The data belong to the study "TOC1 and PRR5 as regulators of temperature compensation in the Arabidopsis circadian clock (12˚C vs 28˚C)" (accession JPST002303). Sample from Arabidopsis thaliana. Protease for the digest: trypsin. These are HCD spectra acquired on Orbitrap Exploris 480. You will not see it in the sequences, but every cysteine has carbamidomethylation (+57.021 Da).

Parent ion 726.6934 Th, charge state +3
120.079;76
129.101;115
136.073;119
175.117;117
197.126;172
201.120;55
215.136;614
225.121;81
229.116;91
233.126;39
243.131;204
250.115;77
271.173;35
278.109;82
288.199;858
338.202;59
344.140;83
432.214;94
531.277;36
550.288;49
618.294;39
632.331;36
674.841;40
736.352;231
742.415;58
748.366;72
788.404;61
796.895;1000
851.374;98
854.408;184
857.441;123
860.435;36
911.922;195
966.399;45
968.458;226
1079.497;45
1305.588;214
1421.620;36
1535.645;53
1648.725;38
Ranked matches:
- ELLDDPFLRIDDGEFDLR (prob. 0.99)
PTMs: none; Calculated monoisotopic mass: 2177.0641 Da; Matched intensity: 77%; Measured neutral mass: 2177.058 Da
Assignments: 120.079 immonium F, 175.117 y1, 201.120 int LD-CO, 215.136 a2, 225.121 b2-H2O, 229.116 int LD, 243.131 b2, 271.173 y2-NH3, 288.199 y2, 338.202 b3-H2O, 344.140 int LDD, 550.288 y4, 618.294 y10 2+, 674.841 y11 2+, 736.352 y6, 742.415 int PFLRID, 748.366 y12 2+, 796.895 y13 2+, 851.374 y7, 854.408 y14 2+, 911.922 y15 2+, 966.399 y8, 968.458 y16 2+, 1079.497 y9